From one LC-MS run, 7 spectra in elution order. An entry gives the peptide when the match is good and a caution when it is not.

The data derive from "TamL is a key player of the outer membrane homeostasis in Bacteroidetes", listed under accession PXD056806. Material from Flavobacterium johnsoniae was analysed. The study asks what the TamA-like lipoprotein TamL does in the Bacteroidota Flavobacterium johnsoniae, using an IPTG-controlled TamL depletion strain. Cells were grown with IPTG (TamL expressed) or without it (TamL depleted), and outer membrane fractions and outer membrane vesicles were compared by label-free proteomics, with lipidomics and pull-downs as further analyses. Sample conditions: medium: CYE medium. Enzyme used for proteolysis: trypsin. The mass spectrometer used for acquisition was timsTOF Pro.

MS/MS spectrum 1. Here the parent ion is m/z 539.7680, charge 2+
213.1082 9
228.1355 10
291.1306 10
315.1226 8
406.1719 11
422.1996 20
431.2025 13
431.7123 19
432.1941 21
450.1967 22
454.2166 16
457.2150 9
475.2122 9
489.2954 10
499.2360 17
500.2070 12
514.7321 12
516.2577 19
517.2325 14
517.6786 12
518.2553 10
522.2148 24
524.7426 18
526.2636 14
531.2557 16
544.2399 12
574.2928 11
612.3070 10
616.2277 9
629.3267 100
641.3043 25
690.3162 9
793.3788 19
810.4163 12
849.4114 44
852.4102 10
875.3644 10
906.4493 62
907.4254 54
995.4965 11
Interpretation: TAGGYISNAS(-h2o)R
P(correct): 20%
Close rivals: TAGGYIS(-h2o)NASR [20%]
Localization is not certain.
Labelled peaks (best match):
- 422.20: a(5)
- 432.19: b(5)-18
- 450.20: b(5)
- 516.26: y(5)
- 531.26: prec-17^2+
- 612.31: y(6)-17
- 629.33: y(6)
- 849.41: y(8)
- 906.45: y(9)

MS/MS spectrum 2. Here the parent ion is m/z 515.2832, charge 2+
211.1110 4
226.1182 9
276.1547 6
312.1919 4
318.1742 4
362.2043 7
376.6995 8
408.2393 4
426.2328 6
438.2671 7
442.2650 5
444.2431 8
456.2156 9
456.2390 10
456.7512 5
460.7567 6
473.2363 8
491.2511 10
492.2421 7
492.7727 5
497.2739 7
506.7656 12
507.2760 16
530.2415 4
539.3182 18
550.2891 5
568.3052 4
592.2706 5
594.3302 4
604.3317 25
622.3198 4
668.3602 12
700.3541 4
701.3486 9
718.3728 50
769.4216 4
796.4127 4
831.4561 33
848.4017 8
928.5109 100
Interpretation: TPLNIETNK
P(correct): 99%
Elemental formula: C44H76N12O16 | Intensity explained: 67% | Bonds covered: 6 of 8
Labelled peaks:
- 312.19: b(3)
- 362.20: y(3)
- 426.23: b(4)
- 456.24: y(8)-17^2+
- 473.24: y(4)-18
- 491.25: y(4)
- 506.77: prec-17^2+
- 539.32: b(5)
- 604.33: y(5)
- 668.36: b(6)
- 700.35: y(6)-18
- 701.35: y(6)-17
- 718.37: y(6)
- 831.46: y(7)
- 928.51: y(8)

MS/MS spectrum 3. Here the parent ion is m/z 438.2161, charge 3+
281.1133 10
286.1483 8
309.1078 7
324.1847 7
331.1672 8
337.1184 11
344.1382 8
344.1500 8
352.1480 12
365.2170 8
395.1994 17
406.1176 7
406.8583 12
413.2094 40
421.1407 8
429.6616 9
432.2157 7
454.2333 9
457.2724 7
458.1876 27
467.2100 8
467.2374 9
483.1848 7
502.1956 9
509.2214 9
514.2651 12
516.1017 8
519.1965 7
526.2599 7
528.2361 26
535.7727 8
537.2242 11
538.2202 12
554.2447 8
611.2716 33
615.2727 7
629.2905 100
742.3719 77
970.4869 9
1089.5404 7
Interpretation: NLDDLLTDEHK
P(correct): 99%
Elemental formula: C55H89N15O22 | Intensity explained: 58% | Bonds covered: 6 of 10
Labelled peaks:
- 395.20: y(3)-18
- 413.21: y(3)
- 432.22: prec-18^3+
- 458.19: b(4)
- 483.18: int. TDEH
- 528.24: y(4)
- 554.24: b(5)-17
- 611.27: y(5)-18
- 629.29: y(5)
- 742.37: y(6)
- 970.49: y(8)

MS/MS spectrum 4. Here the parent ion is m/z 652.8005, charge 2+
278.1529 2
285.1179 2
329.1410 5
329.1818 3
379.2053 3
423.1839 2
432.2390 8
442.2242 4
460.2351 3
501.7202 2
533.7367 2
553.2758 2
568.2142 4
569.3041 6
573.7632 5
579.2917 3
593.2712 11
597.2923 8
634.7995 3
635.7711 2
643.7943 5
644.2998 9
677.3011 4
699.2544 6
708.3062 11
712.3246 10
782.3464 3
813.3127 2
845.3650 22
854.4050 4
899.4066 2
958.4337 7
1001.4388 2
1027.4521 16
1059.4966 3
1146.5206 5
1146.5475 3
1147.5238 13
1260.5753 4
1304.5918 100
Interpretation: GTSTLHDWEMK
P(correct): 99%
Elemental formula: C56H85N15O19S | Intensity explained: 77% | Bonds covered: 7 of 10
Labelled peaks:
- 278.15: y(2)
- 329.14: b(4)-18
- 423.18: y(6)^2+
- 442.22: b(5)-18
- 460.24: b(5)
- 568.21: int. HDWE
- 569.30: a(6)
- 573.76: y(9)^2+
- 579.29: b(6)-18
- 593.27: y(4)
- 597.29: b(6)
- 643.79: prec-18^2+
- 644.30: prec-17^2+
- 708.31: y(5)
- 712.32: b(7)
- 845.37: y(6)
- 958.43: y(7)
- 1027.45: b(9)
- 1059.50: y(8)
- 1146.52: y(9)
- 1304.59: prec

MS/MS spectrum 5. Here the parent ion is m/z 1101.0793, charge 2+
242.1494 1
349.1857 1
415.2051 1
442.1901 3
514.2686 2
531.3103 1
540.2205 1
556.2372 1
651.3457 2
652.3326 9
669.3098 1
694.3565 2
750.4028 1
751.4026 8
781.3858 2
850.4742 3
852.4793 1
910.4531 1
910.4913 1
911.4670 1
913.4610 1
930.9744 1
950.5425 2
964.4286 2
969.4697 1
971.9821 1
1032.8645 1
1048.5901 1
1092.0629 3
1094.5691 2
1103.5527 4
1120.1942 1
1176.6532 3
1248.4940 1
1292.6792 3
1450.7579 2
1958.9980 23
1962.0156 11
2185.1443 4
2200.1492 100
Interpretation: no peptide assigned

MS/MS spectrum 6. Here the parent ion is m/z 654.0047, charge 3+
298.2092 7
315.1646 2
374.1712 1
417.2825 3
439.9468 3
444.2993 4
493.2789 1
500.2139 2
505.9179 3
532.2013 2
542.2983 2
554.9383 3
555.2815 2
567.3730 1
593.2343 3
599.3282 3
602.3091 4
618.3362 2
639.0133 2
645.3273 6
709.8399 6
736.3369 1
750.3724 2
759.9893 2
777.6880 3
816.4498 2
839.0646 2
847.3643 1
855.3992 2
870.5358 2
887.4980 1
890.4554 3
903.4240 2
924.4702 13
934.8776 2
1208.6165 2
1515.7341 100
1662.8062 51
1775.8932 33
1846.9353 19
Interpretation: LAIFPESWEAWADLRR
P(correct): 99%
Elemental formula: C92H134N24O24 | Intensity explained: 79% | Bonds covered: 9 of 15
Labelled peaks:
- 298.21: b(3)
- 374.17: int. FPE
- 444.30: y(3)
- 500.21: int. PESW
- 532.20: int. ESWE
- 542.30: y(4)-17
- 554.94: y(13)^3+
- 645.33: y(10)^2+
- 709.84: y(11)^2+
- 816.45: y(6)
- 887.50: y(7)
- 1515.73: y(12)
- 1662.81: y(13)
- 1775.89: y(14)
- 1846.94: y(15)

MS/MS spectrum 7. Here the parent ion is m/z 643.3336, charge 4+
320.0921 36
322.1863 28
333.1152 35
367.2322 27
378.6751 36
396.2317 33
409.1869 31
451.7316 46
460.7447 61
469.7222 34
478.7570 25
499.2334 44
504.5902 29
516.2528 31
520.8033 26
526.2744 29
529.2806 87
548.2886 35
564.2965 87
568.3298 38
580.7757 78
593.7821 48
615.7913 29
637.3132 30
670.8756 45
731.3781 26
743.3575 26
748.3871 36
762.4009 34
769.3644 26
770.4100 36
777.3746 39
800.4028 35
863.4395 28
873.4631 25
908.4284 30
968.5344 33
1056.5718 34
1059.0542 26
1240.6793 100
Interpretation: GFLHLYNGQ(deam)EAVLAGALHAMDLTK
P(correct): 55%
Close rivals: GFLHLYN(deam)GQEAVLAGALHAMDLTK [30%]
Localization is not certain.
Labelled peaks (best match):
- 322.19: int. ALH
- 451.73: b(8)^2+
- 516.25: b(9)^2+
- 564.30: y(11)^2+
- 568.33: b(5)
- 580.78: b(10)^2+
- 731.38: b(6)
- 770.41: y(15)^2+
- 863.44: y(17)^2+
- 1240.68: y(12)